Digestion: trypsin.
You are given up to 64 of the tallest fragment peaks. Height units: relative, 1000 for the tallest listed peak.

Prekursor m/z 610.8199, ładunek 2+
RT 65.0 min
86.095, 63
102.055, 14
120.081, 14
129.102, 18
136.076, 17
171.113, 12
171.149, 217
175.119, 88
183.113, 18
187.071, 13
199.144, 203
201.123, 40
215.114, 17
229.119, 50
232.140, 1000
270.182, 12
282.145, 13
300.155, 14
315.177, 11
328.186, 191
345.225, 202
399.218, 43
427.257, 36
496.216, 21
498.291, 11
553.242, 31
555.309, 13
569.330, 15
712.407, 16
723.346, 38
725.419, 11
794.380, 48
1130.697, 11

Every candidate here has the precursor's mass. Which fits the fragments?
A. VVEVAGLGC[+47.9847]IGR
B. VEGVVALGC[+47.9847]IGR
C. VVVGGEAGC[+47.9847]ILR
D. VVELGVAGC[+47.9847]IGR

(A)

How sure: fairly high
Fragment matches:
y2	232.140
a2	171.149
b2	199.144
y3	345.225
b3	328.186
y1	175.119
imm(L/I)	86.095
internal-VE	229.119
y8	794.380
internal-VE-CO	201.123
y7	723.346
b4	427.257
y5	553.242
y4	496.216
y2-NH3	215.114
internal-EVA	300.155
imm(E)	102.055
b6	555.309
internal-EVA-H2O	282.145
internal-VA	171.113
b8	725.419
b5	498.291